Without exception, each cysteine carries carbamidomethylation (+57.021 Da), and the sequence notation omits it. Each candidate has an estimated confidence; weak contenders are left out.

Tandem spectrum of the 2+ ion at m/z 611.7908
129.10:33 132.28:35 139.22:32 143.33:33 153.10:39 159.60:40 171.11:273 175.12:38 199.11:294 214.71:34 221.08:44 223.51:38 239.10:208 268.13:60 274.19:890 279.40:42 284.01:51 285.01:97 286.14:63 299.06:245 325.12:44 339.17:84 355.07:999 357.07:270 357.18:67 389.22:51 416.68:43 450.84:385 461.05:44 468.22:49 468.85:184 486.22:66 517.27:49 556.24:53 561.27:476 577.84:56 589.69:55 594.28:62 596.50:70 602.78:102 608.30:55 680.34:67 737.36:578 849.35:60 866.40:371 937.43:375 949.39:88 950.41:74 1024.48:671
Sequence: TPSAEGYQDVR
Reliability: 0.99
Precursor mass error: +3.7 ppm | Intensity explained: 57% | Cleavages seen: 10 of 10 | From protein: Actin-binding LIM protein 1 (ABLIM1, O14639) | Neutral mass: 1221.567 Da | Residues whose order the peaks leave open: none
Fragment matches: y1 at 175.12, y2 at 274.19, y3 at 389.22, y4 at 517.27, y5 at 680.34, y6 at 737.36, y7 at 866.40, y8 at 937.43, y9 at 1024.48, y10^2+ at 561.27, b2 at 199.11, b3 at 286.14, b4 at 357.18, b5 at 486.22, b9 at 949.39, b3-18 at 268.13, b4-18 at 339.17, a2 at 171.11, precursor-18^2+ at 602.78

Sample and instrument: Source organism: Homo sapiens. The peptide ions were fragmented by HCD.